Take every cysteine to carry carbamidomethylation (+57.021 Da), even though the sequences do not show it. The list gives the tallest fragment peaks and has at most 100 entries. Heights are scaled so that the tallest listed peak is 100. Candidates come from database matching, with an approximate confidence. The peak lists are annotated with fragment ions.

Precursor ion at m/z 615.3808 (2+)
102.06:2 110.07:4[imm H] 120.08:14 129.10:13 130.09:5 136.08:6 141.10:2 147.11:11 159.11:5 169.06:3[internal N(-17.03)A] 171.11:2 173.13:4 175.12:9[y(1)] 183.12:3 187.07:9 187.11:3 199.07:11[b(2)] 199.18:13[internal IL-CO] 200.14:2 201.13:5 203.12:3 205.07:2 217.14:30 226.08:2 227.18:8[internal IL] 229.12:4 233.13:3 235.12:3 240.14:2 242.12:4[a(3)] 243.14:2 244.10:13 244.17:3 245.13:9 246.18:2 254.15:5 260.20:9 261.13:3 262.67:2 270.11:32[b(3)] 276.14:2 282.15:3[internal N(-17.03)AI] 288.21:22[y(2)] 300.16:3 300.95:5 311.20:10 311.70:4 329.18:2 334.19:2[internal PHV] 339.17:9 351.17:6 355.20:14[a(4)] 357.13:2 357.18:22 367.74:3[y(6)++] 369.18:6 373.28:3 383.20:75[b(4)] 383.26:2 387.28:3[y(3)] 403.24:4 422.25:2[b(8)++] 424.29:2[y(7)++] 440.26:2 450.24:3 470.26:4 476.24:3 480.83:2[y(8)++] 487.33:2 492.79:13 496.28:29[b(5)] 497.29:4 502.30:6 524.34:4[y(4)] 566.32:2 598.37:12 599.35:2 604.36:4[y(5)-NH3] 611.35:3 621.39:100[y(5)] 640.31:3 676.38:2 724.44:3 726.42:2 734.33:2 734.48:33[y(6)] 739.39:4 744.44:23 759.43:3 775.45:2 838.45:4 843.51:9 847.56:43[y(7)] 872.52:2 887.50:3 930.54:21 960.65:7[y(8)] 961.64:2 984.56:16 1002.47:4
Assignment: TN(-17.03)AILLPHVIR (75%); else anything else (25%)
Precursor neutral mass: 1228.747 Da

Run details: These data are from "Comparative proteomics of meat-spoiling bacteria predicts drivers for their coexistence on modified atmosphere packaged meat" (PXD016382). Digestion was done with trypsin. MS/MS on Q Exactive HF-X, fragmentation by HCD.